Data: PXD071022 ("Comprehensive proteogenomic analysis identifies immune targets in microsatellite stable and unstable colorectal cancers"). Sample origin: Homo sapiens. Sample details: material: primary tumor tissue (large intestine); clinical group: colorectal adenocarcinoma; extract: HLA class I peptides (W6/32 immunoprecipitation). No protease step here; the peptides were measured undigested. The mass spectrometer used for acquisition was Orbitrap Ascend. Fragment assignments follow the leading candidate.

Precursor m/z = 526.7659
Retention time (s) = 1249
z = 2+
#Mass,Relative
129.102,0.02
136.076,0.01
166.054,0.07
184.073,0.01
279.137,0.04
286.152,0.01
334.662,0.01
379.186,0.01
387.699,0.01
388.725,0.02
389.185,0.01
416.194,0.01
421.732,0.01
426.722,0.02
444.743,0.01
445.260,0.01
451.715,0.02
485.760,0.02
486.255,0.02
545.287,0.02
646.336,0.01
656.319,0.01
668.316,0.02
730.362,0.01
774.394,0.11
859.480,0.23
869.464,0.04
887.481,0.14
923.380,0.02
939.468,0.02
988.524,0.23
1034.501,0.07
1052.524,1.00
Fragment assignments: 166.054 = y_1+ +M(+15.99), 279.137 = y_2+ +I, 286.152 = b_2+ +RE, 545.287 = b_4+ +KM, 646.336 = b_5+ +T, 774.394 = b_6+ +Q, 387.699 = b_6++, 887.481 = b_7+ +I, 389.185 = y_3-H2O+, 379.186 = b_6-NH3++, 869.464 = b_7-H2O+, 859.480 = a_7+, 1052.524 = p+
Leading candidate: REKMTQIM(+15.99)
Reliability: confident, 99%
PTMs: oxidation on M8 | Molecular formula: C42H77N13O14S2 | Calculated mass: 1051.5154 Da | Error: +1.7 ppm | Backbone bonds with an ion: 5 of 7 | Neutral mass: 1051.517 Da